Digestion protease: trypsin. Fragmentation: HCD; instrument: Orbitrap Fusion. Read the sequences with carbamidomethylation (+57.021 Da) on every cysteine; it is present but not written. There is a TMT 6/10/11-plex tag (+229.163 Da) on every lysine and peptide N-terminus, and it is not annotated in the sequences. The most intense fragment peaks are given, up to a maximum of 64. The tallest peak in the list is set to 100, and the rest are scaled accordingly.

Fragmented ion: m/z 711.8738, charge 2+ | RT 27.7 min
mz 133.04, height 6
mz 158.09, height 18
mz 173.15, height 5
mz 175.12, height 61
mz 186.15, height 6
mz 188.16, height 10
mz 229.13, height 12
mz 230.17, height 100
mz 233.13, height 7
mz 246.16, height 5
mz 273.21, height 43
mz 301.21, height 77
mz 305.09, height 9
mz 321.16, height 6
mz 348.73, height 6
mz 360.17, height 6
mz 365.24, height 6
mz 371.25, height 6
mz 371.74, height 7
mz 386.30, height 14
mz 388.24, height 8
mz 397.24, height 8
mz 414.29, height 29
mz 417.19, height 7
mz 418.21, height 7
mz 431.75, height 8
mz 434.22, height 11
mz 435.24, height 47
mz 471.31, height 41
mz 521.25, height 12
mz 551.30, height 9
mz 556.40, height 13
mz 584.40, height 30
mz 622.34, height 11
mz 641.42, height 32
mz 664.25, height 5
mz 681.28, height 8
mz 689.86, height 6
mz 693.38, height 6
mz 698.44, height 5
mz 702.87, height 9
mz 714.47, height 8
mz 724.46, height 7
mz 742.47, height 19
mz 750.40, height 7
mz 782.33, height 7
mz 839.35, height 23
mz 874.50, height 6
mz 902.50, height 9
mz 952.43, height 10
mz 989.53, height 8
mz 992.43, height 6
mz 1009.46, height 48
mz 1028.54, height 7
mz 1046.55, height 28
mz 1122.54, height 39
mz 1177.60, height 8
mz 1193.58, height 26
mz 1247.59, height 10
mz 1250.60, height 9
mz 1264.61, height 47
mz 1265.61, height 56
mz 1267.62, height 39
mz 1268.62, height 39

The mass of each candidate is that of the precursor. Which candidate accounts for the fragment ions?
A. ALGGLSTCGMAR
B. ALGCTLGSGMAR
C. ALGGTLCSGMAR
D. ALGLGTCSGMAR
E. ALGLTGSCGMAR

D = ALGLGTCSGMAR. A count of matched b and y ions gives 14 for A, 14 for B, 16 for C, 20 for D and 16 for E.

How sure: 99%
Peak annotations: 133.04 (imm. C(cam)), 158.09 (y(1)-NH3+), 175.12 (y(1)+), 229.13 (y(2)-NH3+), 230.17 (tag ion), 246.16 (y(2)+), 273.21 (a(1)+), 301.21 (b(1)+), 305.09 (CSG internal), 360.17 (y(3)-NH3+), 386.30 (a(2)+), 414.29 (b(2)+), 417.19 (y(4)-NH3+), 434.22 (y(4)+), 471.31 (b(3)+), 521.25 (y(5)+), 556.40 (a(4)+), 584.40 (b(4)+), 641.42 (b(5)+), 664.25 (y(6)-NH3+), 681.28 (y(6)+), 702.87 (precursor-H2O++), 714.47 (a(6)+), 724.46 (b(6)-H2O+), 742.47 (b(6)+), 782.33 (y(7)+), 839.35 (y(8)+), 874.50 (a(7)+), 902.50 (b(7)+), 952.43 (y(9)+), 989.53 (b(8)+), 992.43 (y(10)-NH3+), 1009.46 (y(10)+), 1028.54 (b(9)-H2O+), 1046.55 (b(9)+), 1122.54 (y(11)+), 1177.60 (b(10)+)